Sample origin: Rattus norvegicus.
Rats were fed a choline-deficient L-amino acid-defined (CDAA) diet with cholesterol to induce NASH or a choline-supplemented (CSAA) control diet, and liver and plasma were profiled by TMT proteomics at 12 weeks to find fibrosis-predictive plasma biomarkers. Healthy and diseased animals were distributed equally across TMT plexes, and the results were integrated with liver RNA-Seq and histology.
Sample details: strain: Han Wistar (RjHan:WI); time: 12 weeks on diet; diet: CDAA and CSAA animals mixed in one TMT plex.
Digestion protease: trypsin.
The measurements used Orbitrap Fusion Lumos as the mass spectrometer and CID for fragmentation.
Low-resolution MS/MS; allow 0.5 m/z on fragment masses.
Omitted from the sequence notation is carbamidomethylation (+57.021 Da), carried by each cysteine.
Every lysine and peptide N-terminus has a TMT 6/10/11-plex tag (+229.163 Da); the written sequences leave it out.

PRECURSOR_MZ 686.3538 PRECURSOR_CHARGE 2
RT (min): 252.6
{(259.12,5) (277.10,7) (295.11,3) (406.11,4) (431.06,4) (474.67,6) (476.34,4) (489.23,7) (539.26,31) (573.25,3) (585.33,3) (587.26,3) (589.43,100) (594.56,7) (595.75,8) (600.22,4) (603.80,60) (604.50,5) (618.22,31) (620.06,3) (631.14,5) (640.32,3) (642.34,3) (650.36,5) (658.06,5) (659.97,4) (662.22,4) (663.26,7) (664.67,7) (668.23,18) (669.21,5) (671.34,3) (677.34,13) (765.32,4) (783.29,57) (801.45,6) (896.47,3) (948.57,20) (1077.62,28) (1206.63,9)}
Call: FVIPDFEEF
Match confidence: very strong, 99%
Could also be: none
Chemical formula: C65[13C]4H95N10[15N]O18 | Theoretical neutral mass: 1370.6961 Da | Explained intensity: 55% | Order not fixed by the main ion series: F1-V2, P4-D5
Fragment matches:
| m/z | ion |
|---|---|
| 589.43 | b(3) |
| 783.29 | y(6) |
| 1077.62 | b(7) |
| 948.57 | b(6) |
| 668.23 | y(5)-H2O |
| 677.34 | precursor-H2O^2 |
| 1206.63 | b(8) |
| 277.10 | y(2)-H2O |
| 801.45 | b(5) |
| 669.21 | y(5)-H2O M+1 |
| 476.34 | b(2) |
| 406.11 | y(3)-H2O |
| 765.32 | y(6)-H2O |
| 295.11 | y(2) |
| 896.47 | y(7) |